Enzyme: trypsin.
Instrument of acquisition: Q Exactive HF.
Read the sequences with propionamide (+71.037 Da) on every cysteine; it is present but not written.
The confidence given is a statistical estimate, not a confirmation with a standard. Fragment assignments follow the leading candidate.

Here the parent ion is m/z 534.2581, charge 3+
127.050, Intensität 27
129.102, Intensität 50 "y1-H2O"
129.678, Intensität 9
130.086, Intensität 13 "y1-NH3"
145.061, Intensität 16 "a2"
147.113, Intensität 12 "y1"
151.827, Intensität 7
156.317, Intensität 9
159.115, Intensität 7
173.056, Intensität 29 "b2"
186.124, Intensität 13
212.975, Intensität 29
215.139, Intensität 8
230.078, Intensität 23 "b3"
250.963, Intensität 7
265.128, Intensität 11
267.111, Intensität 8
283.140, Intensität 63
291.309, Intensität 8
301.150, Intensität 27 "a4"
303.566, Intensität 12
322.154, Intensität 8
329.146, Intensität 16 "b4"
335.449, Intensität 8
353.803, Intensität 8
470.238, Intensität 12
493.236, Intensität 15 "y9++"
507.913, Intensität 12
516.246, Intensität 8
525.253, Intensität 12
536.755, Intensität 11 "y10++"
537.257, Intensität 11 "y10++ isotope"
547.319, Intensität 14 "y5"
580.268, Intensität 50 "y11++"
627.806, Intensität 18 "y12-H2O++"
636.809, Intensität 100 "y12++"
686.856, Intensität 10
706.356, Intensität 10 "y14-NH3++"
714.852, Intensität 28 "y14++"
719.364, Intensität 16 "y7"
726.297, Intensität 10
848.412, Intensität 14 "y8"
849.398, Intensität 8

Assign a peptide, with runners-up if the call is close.
- GDGVLSSHEGDQGSKK (almost certain)

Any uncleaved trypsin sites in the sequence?
1; cleavage was missed after K15.